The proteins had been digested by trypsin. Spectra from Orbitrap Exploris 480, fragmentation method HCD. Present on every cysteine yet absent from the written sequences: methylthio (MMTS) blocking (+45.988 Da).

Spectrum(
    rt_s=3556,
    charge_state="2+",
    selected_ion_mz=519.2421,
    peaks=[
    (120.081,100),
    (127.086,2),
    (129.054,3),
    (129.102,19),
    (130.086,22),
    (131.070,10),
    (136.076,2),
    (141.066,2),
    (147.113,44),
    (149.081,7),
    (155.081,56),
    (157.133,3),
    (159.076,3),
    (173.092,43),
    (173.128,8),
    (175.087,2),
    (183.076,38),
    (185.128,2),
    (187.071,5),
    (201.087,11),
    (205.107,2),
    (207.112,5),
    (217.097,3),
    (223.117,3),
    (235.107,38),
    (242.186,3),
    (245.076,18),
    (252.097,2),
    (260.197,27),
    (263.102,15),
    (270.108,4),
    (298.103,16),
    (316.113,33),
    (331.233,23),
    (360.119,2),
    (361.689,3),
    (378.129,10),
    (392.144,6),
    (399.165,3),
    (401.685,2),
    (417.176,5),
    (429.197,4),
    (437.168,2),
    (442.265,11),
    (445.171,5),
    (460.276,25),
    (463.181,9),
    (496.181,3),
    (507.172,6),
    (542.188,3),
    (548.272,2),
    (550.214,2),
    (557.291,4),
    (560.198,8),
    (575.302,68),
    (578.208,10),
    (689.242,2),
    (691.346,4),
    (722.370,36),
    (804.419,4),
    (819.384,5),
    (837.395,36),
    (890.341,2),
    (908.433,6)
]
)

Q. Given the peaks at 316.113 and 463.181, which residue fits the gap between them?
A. Observed 147.068, residue mass 147.068, matched to phenylalanine (F).

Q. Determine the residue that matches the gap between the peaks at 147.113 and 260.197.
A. A residue mass of 113.084, that of leucine or isoleucine (L/I), matches the observed gap of 113.084.

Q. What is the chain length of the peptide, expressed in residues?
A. Residues: 9.

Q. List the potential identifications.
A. {"EADFDEALK": "99%"}

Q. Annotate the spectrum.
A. y1 (147.11), y2 (260.20), y3 (331.23), y4 (460.28), y5 (575.30), y6 (722.37), y6++ (361.69), y7 (837.40), y8 (908.43), b2 (201.09), b3 (316.11), b4 (463.18), b5 (578.21), y1-H2O (129.10), y1-NH3 (130.09), y2-H2O (242.19), y4-H2O (442.27), y5-H2O (557.29), y7-H2O (819.38), b2-H2O (183.08), b3-H2O (298.10), b4-H2O (445.17), b5-H2O (560.20), b6-H2O (689.24), a2 (173.09), a5 (550.21), internal AL-CO (157.13), internal AD-CO (159.08), internal AL (185.13), internal AD (187.07), internal DF-CO (235.11), internal DE (245.08), internal DF (263.10), internal DFD (378.13), internal FDE (392.14), internal DEAL (429.20), internal DFDE (507.17), F immonium (120.08)

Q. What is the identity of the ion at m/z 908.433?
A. Ion y8 is the peak at m/z 908.433: the last 8 residues (ADFDEALK), charge 1+.

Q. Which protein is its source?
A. RNA cytidine acetyltransferase (AXG93_4324s1040, A0A176VZV0), residues 953 to 961.

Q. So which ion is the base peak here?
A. m/z 120.081 = F immonium; the immonium ion of phenylalanine.

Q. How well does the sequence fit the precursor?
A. The expected m/z is 519.2429, making the error -1.6 ppm.